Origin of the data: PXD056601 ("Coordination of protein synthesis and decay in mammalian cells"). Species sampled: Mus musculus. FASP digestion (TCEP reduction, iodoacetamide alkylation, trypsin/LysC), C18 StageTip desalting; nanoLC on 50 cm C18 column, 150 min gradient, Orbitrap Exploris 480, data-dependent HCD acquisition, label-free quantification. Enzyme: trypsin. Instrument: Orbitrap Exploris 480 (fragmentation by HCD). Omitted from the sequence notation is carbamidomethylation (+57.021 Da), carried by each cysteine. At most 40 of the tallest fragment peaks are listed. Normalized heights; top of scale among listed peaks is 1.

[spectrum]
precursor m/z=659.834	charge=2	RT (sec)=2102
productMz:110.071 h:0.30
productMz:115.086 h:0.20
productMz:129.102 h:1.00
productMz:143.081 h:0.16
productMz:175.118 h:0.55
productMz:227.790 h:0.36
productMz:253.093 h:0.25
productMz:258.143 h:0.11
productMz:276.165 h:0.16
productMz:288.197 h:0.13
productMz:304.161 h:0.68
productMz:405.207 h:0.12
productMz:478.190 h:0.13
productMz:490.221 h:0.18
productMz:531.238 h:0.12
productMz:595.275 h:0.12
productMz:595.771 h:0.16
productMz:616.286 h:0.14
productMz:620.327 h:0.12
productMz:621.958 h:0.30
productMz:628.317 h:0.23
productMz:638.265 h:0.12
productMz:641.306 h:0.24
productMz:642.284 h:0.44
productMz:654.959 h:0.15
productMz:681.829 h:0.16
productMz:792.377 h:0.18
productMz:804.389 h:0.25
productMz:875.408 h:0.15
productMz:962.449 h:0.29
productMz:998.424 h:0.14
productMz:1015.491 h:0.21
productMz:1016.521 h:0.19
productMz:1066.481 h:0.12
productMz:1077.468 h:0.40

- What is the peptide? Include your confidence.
  KLDSAAKDADER
Match probability: 0.99

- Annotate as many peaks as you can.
  y2 at 304.161 | y1 at 175.118 | y10 at 1077.468 | y9 at 962.449 | y7 at 804.389 | b10 at 1015.491 | y4 at 490.221 | y11++ at 595.771 | y8 at 875.408

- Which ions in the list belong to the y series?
  y1, y2, y4, y7, y8, y9, y10 and y11.